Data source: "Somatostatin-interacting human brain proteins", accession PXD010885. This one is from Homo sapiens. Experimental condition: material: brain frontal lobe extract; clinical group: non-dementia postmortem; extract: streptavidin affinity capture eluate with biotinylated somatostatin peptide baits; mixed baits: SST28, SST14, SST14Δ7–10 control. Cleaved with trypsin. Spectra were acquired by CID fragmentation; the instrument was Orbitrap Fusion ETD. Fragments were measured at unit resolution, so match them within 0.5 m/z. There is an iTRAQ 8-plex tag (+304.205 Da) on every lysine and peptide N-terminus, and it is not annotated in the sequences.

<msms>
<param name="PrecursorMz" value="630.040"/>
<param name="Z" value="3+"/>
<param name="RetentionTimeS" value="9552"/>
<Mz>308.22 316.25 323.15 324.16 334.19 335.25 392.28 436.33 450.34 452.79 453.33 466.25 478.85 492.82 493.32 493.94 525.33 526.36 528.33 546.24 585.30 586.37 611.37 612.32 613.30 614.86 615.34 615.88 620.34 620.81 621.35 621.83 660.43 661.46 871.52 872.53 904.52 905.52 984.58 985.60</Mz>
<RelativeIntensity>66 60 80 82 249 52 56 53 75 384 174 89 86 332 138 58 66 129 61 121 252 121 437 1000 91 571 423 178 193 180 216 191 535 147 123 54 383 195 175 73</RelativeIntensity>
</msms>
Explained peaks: 614.86 is y10^2 or b8^2 | 660.43 is y5 or b3 | 452.79 is y7^2 | 904.52 is y7 | 492.82 is b6^2 | 905.52 is y7 M+1 | 984.58 is b6 | 871.52 is b5 | 985.60 is b6 M+1 | 872.53 is b5 M+1 | 436.33 is b5^2
Suggested sequence: ELIPNIPFQMLLR (prob. 90%)
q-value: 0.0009
Protein's organism: Homo sapiens
Stretches of unproven order: E1-N5, P7-R13